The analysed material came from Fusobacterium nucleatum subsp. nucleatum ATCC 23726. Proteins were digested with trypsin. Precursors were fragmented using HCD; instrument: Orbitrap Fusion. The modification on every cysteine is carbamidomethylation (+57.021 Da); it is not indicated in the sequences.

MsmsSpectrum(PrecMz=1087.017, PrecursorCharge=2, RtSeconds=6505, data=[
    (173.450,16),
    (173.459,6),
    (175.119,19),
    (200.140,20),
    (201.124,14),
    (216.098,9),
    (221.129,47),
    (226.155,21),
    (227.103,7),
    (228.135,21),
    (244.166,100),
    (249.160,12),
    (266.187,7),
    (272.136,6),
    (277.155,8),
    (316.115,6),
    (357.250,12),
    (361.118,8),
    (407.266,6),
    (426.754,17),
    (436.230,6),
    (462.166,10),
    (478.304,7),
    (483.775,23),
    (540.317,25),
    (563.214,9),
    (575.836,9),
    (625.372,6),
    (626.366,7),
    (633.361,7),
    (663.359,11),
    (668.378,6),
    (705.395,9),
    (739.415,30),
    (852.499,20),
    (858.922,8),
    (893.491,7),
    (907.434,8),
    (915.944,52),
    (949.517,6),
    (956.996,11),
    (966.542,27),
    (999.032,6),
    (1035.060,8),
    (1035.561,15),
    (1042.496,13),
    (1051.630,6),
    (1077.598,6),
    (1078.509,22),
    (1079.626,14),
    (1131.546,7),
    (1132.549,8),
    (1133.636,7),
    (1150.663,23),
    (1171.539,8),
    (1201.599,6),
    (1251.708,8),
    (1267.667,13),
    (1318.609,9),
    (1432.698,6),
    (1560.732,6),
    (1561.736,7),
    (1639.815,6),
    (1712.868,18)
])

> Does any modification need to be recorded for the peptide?
Modifications to report: none.

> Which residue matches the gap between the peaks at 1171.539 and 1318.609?
A difference of 147.070 is observed; it matches phenylalanine (F), residue mass 147.068.

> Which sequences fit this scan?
{"NIDNRELFESYENIFNR": "99%"}

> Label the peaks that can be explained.
175.119,y1
200.140,a2
228.135,b2
272.136,y2-17
436.230,y3
663.359,y5
858.922,y13(2+)
907.434,y14-17(2+)
915.944,y14(2+)
1042.496,y8
1078.509,precursor-17(2+)
1131.546,b9
1132.549,b9 13C
1171.539,y9
1318.609,y10
1560.732,y12
1561.736,y12 13C

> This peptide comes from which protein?
Uncharacterized protein (HMPREF0397_1798, D5RF13), residues 70 to 86.